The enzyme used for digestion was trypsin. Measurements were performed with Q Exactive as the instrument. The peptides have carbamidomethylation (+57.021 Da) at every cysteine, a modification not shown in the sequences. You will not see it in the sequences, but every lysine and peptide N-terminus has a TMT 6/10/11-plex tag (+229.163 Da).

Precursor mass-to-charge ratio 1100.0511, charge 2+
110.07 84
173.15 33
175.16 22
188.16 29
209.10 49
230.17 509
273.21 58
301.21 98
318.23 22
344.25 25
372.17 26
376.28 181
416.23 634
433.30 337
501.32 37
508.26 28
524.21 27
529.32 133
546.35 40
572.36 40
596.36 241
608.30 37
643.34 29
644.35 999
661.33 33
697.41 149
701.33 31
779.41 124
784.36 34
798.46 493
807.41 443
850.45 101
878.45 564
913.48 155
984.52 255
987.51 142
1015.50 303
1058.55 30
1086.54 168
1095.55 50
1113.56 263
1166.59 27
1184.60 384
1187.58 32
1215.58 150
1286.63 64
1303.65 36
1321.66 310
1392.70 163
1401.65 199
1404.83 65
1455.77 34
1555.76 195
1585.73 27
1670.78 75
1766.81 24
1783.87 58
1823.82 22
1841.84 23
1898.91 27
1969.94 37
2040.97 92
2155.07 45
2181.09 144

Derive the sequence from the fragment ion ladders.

The 2+ precursor ion, m/z 1100.0511, has neutral mass 2198.088 Da.

y series | from C-terminus | start H2O + H+ (19.018):
y1 376.28: +357.26 = K(+229.16)
y2 433.30: +57.02 = G
y3 596.36: +163.06 = Y
y4 697.41: +101.05 = T
y5 798.46: +101.05 = T
y6 913.48: +115.02 = D
y7 984.52: +71.04 = A
y8 1113.56: +129.04 = E
y9 1184.60: +71.04 = A
y10 1321.66: +137.06 = H
y11 1392.70: +71.04 = A
y12 1555.76: +163.06 = Y
y13 1670.78: +115.02 = D
y14 1783.87: +113.09 = L/I
y15 1898.91: +115.04 = D
Remaining mass between the last y ion and MH+: 300.18 = A with the terminal +229.16

b ions in order from the N-terminus, measured from a proton (1.007):
b1 301.21: +300.20 = A with the terminal +229.16
b2 416.23: +115.02 = D
b3 529.32: +113.09 = L/I
b4 644.35: +115.03 = D
b5 807.41: +163.06 = Y
b6 878.45: +71.04 = A
b7 1015.50: +137.05 = H
b8 1086.54: +71.04 = A
b9 1215.58: +129.04 = E
b10 1286.63: +71.05 = A
b11 1401.65: +115.02 = D
b? 1766.81: +365.16 = residues not identified by this step
b? 1823.82: +57.01 = G
Going from the last b ion to the whole peptide (MH+ minus water): 357.26 = K(+229.16)

ADIDYAHAEADTTYGK matches; calculated mass 2198.090 Da. The mass differences alone cannot distinguish L from I.

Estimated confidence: 0.99
Peak identities:
ion	m/z
y1	376.28
y2	433.30
y3	596.36
y4	697.41
y5	798.46
y6	913.48
y7	984.52
y8	1113.56
y9	1184.60
y10	1321.66
y10^2	661.33
y11	1392.70
y12	1555.76
y13	1670.78
y14	1783.87
y15	1898.91
b1	301.21
b2	416.23
b3	529.32
b4	644.35
b5	807.41
b6	878.45
b7	1015.50
b8	1086.54
b9	1215.58
b9^2	608.30
b10	1286.63
b11	1401.65
b11^2	701.33
b14	1766.81
b15	1823.82
y8-H2O	1095.55
y9-H2O	1166.59
y10-H2O	1303.65
b13-H2O	1585.73
a1	273.21
a3	501.32
a5	779.41
a6	850.45
a7	987.51
a8	1058.55
a9	1187.58
int AH	209.10
int YAH	372.17
H immonium	110.07
tag ion	230.17